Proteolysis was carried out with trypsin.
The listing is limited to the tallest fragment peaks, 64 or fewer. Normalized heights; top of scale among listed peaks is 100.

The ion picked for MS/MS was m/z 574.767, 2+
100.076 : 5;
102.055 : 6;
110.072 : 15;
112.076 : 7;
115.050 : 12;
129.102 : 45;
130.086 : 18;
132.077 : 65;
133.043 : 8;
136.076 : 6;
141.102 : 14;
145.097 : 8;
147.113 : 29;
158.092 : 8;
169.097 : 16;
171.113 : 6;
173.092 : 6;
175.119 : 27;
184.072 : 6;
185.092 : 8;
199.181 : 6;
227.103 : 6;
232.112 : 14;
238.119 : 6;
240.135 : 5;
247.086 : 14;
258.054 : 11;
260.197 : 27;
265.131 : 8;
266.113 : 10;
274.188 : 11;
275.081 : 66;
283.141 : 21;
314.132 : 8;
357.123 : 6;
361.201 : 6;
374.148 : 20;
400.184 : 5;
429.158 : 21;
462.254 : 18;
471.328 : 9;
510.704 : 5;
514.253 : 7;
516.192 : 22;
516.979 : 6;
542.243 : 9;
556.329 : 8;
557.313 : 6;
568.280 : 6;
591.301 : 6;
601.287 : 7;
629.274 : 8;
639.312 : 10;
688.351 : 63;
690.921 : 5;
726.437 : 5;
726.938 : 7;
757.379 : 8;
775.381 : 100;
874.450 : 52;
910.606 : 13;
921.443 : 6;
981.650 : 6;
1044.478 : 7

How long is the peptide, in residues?
10 residues in total.

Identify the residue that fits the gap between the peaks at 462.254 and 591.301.
Between the peaks lies a gap of 129.047, matching glutamate (E), for which the residue mass is 129.043.

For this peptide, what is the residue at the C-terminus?
Lysine, K.

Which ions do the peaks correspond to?
147.113 y1 +K, 260.197 y2 +I, 462.254 y4 +SD, 591.301 y5 +E, 688.351 y6 +P, 775.381 y7 +S, 874.450 y8 +V, 275.081 b2 +NC(+57.02), 374.148 b3 +V, 129.102 y1-H2O, 130.086 y1-NH3, 757.379 y7-H2O, 258.054 b2-NH3, 357.123 b3-NH3, 247.086 a2, 185.092 internal-SP, 227.103 internal-PE, 314.132 internal-SPE, 429.158 internal-PESD, 542.243 internal-PESDI, 102.055 imm. E, 133.043 imm. C(cam)

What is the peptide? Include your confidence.
NC(+57.02)VSPESDIK (confidence 99%)

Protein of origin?
Solute carrier family 22 member 23 (Slc22a23, Q3UHH2), residues 385 to 394.

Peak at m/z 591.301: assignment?
The peak at m/z 591.301 comes from y5, that is, the last 5 residues (ESDIK), charge 1+.

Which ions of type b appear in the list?
b2 and b3.

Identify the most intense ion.
Identity of m/z 775.381: y7 - the last 7 residues (SPESDIK), charge 1+.